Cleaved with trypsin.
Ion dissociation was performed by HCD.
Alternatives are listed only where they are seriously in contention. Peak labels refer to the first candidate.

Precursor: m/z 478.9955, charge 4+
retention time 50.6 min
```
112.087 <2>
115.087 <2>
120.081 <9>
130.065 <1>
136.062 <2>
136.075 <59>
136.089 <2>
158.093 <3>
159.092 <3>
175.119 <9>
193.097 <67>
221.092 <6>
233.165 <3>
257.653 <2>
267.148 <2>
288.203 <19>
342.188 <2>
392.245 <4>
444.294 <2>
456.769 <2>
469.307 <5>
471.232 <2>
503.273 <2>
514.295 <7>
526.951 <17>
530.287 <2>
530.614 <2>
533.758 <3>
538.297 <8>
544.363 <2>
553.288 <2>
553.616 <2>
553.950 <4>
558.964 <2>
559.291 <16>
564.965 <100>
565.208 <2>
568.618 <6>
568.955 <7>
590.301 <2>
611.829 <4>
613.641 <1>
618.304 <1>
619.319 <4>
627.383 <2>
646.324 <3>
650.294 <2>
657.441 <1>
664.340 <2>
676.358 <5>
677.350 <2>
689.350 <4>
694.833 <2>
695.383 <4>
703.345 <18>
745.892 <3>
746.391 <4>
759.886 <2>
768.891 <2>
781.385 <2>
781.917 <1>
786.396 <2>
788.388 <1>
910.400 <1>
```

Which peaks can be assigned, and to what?
y1 (175.119), y2 (288.203), y4 (514.295), y4^2 (257.653), y5 (627.383), y6^2 (392.245), y7^2 (456.769), y8^2 (538.297), y9^2 (611.829), y10^2 (676.358), y11^3 (503.273), y12^3 (526.951), y13^3 (564.965), y14^3 (619.319), b2 (221.092), y1-17 (158.093), y11-17^2 (745.892), a2 (193.097), int. NAR (342.188), int. NARE (471.232), imm. R-17 (112.087), imm. F (120.081), imm. Y (136.075), y11-17^2 iso1 (746.391)

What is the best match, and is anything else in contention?
GYNAREFYERLPELR (near certain)